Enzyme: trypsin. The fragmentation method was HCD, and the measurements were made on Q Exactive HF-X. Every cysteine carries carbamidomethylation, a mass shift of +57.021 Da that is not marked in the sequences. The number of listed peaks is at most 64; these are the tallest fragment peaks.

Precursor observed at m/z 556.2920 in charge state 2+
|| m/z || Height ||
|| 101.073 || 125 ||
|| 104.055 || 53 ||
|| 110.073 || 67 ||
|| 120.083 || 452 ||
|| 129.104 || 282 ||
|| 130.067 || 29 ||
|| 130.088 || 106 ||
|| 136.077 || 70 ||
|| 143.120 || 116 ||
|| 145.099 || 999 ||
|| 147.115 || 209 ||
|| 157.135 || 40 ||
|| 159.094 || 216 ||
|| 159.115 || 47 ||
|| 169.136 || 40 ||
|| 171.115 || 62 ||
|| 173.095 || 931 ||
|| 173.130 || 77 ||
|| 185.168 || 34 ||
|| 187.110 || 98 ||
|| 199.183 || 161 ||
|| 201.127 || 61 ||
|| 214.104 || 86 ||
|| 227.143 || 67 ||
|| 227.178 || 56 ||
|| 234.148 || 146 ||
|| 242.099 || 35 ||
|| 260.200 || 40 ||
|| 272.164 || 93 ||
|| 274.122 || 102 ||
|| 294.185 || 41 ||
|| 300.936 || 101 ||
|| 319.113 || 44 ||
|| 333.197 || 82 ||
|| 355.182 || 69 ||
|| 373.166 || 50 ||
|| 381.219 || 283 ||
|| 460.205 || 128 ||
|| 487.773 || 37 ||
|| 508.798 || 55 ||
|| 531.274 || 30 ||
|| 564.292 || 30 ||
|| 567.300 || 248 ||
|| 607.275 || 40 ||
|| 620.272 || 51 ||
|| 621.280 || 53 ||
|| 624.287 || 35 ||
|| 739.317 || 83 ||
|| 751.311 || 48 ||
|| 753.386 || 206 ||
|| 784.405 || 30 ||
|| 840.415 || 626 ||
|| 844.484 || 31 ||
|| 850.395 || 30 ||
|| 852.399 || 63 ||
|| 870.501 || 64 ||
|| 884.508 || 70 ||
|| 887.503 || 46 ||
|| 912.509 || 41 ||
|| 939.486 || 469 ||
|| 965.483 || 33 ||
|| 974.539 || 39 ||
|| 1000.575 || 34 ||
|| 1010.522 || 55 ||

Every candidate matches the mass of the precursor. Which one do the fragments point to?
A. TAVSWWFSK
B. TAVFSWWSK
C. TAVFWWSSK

Which one? A, TAVSWWFSK. The b and y ions that match come to 10 for A, 7 for B and 7 for C.

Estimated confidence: 99%
Assignments: 120.083: F immonium; 129.104: y_1-H2O; 130.088: y_1-NH3; 143.120: int. AV-CO; 145.099: a_2; 147.115: y_1; 159.094: W immonium; 159.115: int. VS-CO; 171.115: int. AV; 173.095: b_2; 187.110: int. VS; 234.148: y_2; 272.164: b_3; 274.122: int. SW; 381.219: y_3; 460.205: int. SWW; 567.300: y_4; 607.275: int. SWWF; 753.386: y_5; 840.415: y_6; 939.486: y_7; 1010.522: y_8